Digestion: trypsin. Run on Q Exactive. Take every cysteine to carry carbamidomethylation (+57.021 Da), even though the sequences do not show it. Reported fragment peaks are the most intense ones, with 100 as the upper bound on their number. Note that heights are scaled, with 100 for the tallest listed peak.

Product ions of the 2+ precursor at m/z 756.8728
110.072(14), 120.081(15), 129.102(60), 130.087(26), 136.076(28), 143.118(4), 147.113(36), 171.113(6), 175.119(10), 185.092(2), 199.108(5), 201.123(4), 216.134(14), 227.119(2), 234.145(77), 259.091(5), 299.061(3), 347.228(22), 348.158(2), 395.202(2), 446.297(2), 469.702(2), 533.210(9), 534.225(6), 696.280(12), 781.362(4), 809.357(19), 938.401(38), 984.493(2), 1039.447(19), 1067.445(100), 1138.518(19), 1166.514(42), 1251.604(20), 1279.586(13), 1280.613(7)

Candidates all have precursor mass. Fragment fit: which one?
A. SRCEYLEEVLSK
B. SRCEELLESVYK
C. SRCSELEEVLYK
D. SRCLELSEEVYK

A, which is SRCEYLEEVLSK. Matched b and y fragment ions: 13 for A, 2 for B, 1 for C and 1 for D.

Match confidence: 99%
Identified fragments:
| m/z | ion |
|---|---|
| 129.10 | y1-H2O |
| 130.09 | y1-NH3 |
| 136.08 | imm(Y) |
| 147.11 | y1 |
| 201.12 | internal-LS |
| 216.13 | y2-H2O |
| 234.15 | y2 |
| 259.09 | internal-EE |
| 347.23 | y3 |
| 446.30 | y4 |
| 469.70 | b7++ |
| 533.21 | b4 |
| 534.23 | b8++ |
| 696.28 | b5 |
| 781.36 | a6 |
| 809.36 | b6 |
| 938.40 | b7 |
| 1039.45 | a8 |
| 1067.45 | b8 |
| 1138.52 | a9 |
| 1166.51 | b9 |
| 1251.60 | a10 |
| 1279.59 | b10 |